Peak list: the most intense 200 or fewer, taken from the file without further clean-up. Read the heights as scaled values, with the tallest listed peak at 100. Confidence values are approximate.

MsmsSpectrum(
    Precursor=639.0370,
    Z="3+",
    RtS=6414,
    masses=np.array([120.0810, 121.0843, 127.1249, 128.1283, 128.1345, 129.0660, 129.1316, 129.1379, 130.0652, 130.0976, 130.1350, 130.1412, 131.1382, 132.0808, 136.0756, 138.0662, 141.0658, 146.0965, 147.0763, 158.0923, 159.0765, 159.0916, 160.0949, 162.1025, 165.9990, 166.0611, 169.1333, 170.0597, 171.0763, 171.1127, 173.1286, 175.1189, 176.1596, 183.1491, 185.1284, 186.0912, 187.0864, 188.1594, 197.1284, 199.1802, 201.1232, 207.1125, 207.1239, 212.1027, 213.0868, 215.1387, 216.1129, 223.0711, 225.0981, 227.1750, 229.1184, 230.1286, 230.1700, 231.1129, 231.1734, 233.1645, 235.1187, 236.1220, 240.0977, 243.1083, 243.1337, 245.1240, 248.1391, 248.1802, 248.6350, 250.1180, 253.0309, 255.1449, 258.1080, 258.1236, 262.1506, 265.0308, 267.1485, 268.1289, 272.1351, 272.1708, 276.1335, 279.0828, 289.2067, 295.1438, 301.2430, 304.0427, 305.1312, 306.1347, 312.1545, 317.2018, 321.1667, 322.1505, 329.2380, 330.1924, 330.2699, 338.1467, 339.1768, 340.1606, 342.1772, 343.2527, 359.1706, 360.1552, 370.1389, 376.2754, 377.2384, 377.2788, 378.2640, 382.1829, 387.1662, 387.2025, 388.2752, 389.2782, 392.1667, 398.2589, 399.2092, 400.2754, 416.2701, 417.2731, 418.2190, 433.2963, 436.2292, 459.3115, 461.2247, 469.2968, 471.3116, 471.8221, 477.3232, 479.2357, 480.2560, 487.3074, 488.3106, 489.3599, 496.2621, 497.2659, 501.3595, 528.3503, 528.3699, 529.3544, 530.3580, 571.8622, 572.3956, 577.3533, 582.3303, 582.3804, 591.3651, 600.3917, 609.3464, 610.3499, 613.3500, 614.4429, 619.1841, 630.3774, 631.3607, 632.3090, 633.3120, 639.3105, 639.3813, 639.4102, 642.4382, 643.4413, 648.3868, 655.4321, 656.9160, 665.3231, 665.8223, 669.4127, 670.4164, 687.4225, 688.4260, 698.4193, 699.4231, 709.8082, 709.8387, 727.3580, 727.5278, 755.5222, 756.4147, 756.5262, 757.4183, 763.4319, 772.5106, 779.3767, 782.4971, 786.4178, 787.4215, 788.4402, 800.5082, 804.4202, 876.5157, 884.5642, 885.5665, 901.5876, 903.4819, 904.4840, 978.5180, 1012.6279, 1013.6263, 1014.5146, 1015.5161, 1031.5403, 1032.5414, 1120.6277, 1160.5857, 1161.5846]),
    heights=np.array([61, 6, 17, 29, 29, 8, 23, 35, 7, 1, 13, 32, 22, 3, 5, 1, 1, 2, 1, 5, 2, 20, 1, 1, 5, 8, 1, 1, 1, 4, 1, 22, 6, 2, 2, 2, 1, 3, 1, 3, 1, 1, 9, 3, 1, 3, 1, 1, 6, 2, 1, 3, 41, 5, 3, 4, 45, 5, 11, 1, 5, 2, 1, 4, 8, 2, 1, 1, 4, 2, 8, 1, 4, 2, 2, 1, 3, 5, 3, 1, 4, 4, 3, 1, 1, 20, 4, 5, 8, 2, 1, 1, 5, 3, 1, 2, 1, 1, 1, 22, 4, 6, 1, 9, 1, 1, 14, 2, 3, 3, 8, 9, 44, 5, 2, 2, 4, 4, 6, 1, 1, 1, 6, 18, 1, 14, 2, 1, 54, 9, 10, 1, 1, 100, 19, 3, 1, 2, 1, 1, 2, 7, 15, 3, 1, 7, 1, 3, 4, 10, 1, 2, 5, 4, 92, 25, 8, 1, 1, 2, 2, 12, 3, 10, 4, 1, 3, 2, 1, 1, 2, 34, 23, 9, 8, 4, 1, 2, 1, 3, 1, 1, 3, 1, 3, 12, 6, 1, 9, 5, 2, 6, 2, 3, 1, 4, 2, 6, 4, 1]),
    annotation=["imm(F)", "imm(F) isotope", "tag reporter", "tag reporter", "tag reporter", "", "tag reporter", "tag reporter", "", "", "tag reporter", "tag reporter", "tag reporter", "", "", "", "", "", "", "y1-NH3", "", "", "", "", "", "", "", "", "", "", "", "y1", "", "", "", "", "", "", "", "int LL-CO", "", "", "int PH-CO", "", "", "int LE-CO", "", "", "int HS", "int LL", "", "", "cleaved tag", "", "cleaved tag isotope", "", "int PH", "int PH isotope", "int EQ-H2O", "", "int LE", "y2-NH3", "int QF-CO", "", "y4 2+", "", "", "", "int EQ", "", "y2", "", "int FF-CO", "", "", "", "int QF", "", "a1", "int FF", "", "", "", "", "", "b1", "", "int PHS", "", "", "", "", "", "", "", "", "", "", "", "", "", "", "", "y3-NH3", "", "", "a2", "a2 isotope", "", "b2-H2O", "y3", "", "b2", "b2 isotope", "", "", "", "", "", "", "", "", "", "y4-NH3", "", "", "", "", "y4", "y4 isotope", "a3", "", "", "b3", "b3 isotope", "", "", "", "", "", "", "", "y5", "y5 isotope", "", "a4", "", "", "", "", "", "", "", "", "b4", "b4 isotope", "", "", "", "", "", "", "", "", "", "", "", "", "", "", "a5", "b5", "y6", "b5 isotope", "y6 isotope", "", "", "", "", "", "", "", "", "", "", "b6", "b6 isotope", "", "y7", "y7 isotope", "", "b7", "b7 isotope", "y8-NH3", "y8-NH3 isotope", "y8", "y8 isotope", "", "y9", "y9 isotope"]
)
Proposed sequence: [+229.1629]-SVLLLEQFFLPHSR (prob. 99%)
Molecular formula: C88[13C]4H144N21[15N]O22
Precursor mass error: -2.0 ppm
Matched intensity: 72%
Backbone bonds with an ion: 13 of 13
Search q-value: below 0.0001
From protein: Peroxisomal sarcosine oxidase (Pipox, Q9D826)
Position in protein: 32-45
Measured neutral mass: 1914.089 Da
Residues whose order the peaks leave open: none

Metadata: In terms of species, the sample is from Mus musculus. Sample details: material: liver. The digesting enzyme was trypsin. Tandem mass spectra were obtained on Q Exactive HF.